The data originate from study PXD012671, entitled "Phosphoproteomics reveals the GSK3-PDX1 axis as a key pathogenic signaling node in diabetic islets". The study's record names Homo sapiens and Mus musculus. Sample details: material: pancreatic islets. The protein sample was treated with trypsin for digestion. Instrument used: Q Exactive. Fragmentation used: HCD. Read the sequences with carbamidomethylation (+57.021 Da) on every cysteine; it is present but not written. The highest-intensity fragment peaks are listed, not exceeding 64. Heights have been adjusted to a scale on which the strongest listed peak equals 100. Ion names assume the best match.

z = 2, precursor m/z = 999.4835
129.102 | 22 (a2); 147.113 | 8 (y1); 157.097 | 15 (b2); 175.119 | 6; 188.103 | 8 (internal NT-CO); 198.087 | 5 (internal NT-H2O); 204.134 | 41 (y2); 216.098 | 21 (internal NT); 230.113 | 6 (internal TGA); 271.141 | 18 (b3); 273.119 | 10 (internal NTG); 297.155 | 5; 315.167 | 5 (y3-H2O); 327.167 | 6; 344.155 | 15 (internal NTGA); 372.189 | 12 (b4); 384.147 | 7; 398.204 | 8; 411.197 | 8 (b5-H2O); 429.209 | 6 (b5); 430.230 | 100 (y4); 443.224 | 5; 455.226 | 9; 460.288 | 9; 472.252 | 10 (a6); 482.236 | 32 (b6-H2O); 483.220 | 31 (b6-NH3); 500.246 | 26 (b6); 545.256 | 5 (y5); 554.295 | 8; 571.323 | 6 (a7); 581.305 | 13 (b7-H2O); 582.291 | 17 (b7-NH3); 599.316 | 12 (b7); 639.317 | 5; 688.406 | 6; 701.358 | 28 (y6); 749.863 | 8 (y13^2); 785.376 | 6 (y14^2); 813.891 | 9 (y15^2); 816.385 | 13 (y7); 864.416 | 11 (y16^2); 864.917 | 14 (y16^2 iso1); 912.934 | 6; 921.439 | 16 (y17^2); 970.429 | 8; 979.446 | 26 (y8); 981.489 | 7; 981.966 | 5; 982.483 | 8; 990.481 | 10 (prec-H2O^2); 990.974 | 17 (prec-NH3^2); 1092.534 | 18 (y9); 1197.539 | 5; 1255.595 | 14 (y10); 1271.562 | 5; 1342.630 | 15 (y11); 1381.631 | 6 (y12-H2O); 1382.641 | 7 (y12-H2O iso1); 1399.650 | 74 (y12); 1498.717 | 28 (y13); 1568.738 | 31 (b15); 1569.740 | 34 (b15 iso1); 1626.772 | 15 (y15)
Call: GVNTGAVGSYIYDRDPEGK
Reliability: very high
Runners-up: none
PTMs: none; Molecular formula: C86H132N24O31; Calculated monoisotopic mass: 1996.9490 Da; Precursor mass error: +1.7 ppm; Bond coverage: 16 of 18; Precursor neutral mass: 1996.952 Da; Order not shown by the fragments: G1-V2, P16-E17